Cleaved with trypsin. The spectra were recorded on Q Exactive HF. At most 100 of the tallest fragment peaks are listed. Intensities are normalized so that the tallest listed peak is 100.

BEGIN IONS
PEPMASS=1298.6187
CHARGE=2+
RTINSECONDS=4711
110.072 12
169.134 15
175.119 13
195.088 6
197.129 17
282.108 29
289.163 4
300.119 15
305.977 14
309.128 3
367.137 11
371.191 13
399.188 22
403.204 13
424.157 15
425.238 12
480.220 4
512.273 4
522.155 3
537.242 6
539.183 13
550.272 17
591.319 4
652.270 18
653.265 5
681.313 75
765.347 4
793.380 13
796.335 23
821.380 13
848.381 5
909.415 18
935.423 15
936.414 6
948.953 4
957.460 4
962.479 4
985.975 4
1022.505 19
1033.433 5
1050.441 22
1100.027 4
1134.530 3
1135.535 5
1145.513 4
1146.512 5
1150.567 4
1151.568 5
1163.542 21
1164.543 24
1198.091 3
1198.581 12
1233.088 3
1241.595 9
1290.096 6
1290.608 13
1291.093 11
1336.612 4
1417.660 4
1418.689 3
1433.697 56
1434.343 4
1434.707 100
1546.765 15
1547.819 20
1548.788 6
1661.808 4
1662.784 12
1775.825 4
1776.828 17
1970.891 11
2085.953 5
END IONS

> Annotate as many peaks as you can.
m/z 175.119: y1
m/z 289.163: y2
m/z 403.204: y3
m/z 550.272: y4
m/z 681.313: y5
m/z 796.335: y6
m/z 909.415: y7
m/z 1022.505: y8
m/z 1150.567: y9
m/z 1433.697: y11
m/z 1546.765: y12
m/z 1661.808: y13
m/z 1775.825: y14
m/z 300.119: b3
m/z 399.188: b4
m/z 512.273: b5
m/z 821.380: b8
m/z 935.423: b9
m/z 1050.441: b10
m/z 1163.542: b11
m/z 282.108: b3-H2O
m/z 1033.433: b10-NH3
m/z 1145.513: b11-H2O
m/z 1146.512: b11-NH3
m/z 371.191: a4
m/z 793.380: a8
m/z 1135.535: a11
m/z 1290.096: p-NH3^2
m/z 169.134: internal PV-CO
m/z 195.088: internal GH
m/z 197.129: internal PV
m/z 309.128: internal GHN
m/z 367.137: internal HND
m/z 424.157: internal DGHN
m/z 425.238: internal PVID
m/z 480.220: internal HNDL
m/z 110.072: immonium H
m/z 1151.568: y9+i
m/z 1164.543: b11+i
m/z 1290.608: p-NH3^2+i

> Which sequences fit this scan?
DSPVIDGHNDLPWQLLDMFNNR
Assignment confidence: secure
Not ruled out: none